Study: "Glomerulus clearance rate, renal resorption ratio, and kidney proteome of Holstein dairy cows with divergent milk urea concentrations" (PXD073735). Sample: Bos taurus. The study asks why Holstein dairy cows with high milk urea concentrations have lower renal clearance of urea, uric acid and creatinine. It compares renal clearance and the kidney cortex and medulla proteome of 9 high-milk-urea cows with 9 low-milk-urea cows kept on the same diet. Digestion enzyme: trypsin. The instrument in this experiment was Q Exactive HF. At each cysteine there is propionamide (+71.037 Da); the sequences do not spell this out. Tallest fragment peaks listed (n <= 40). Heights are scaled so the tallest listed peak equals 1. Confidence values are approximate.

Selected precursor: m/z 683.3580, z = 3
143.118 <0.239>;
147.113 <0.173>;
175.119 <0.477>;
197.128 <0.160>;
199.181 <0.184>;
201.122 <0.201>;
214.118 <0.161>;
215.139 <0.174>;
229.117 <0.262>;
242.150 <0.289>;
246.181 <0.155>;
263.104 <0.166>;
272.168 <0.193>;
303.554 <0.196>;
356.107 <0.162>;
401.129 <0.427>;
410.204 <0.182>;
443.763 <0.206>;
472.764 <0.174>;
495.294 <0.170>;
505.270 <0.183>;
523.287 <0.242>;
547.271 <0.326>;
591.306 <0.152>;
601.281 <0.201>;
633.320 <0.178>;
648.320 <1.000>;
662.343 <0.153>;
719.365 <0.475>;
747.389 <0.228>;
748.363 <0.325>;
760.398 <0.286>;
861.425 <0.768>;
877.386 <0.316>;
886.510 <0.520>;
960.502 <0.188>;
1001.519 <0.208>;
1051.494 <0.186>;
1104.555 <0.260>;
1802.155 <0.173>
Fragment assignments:
y1+	147.113
y2+	246.181
y5+	547.271
y6+	648.320
y7+	747.389
y8+	861.425
y9+	960.502
y11+	1104.555
b3+	242.150
b8+	760.398
b5-NH3+	410.204
b6-NH3+	523.287
Matches:
1) AGLANLYGIAGSVNVTGDEVK, probability 0.99
Mods: none | Formula: C89H146N24O31 | Precursor error: -3.1 ppm | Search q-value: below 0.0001 | From protein: Fructose-1,6-bisphosphatase isozyme 2 (FBP2, Q2KJJ9) | Position in protein: 52-72 | Organism: Bos taurus | Observed mass: 2047.052 Da | Stretches of unproven order: A1-L3, A4-G8, I9-A10, G11-S12, G17-E19